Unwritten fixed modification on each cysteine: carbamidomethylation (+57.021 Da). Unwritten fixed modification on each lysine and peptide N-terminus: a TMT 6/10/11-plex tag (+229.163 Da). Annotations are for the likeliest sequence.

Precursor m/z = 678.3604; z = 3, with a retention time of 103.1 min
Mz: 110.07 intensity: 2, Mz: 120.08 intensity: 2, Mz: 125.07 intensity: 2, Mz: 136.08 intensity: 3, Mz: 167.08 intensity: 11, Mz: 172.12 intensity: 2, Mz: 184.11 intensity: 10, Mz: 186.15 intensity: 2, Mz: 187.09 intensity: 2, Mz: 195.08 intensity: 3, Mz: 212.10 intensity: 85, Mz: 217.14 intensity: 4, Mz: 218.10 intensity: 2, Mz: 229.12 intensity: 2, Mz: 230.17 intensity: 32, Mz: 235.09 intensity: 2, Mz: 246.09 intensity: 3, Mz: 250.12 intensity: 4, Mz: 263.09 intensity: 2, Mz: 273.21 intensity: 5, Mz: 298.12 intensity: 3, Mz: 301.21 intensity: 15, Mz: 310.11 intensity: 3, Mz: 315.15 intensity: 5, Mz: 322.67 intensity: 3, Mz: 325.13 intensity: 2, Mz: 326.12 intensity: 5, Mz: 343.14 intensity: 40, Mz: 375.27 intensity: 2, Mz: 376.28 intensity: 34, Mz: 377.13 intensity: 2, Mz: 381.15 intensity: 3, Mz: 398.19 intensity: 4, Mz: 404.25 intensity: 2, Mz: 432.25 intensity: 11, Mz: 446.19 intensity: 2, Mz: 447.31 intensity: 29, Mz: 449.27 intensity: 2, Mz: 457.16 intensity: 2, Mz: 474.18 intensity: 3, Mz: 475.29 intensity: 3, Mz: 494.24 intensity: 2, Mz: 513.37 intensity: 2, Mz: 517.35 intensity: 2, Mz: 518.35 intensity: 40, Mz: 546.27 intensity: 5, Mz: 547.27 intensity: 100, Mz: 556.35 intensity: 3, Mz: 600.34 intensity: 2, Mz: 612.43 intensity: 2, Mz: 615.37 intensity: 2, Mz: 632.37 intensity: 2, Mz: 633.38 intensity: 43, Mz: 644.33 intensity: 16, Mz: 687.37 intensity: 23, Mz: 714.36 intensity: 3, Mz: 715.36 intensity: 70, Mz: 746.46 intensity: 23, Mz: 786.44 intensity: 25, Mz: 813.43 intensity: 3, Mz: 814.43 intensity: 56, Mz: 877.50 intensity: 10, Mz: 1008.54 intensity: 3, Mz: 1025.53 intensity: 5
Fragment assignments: 184.11 PN-CO internal | 212.10 PN internal | 218.10 NM-CO internal | 229.12 ID internal | 230.17 whole tag | 235.09 MM-CO internal | 246.09 NM internal | 263.09 MM internal | 273.21 a(1) | 301.21 b(1) | 343.14 PNM internal | 376.28 y(1) | 377.13 NMM internal | 404.25 a(2) | 432.25 b(2) | 447.31 y(2) | 474.18 PNMM internal | 518.35 y(3) | 547.27 b(3) | 615.37 y(4)-H2O | 633.38 y(4) | 644.33 b(4) | 687.37 a(5) | 715.36 b(5) | 746.46 y(5) | 786.44 a(6) | 814.43 b(6) | 877.50 y(6) | 1008.54 y(7) | 1025.53 b(8)
Sequence: AMDPAVPNMMIDAAK [99%]
Formula: C82[13C]8H151N19[15N]2O25S3 | Calculated monoisotopic mass: 2032.0561 Da | Precursor mass error: +1.6 ppm | Explained intensity: 87% | Bonds covered: 13 of 14 | Protein match: Protein diaphanous homolog 1 (DIAPH1, O60610) | Taxon: Homo sapiens | Neutral mass: 2032.059 Da | Order taken from the database: P7-N8

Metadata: The sample derives from Homo sapiens. Digest: trypsin. Precursors were fragmented using HCD; instrument: Q Exactive HF.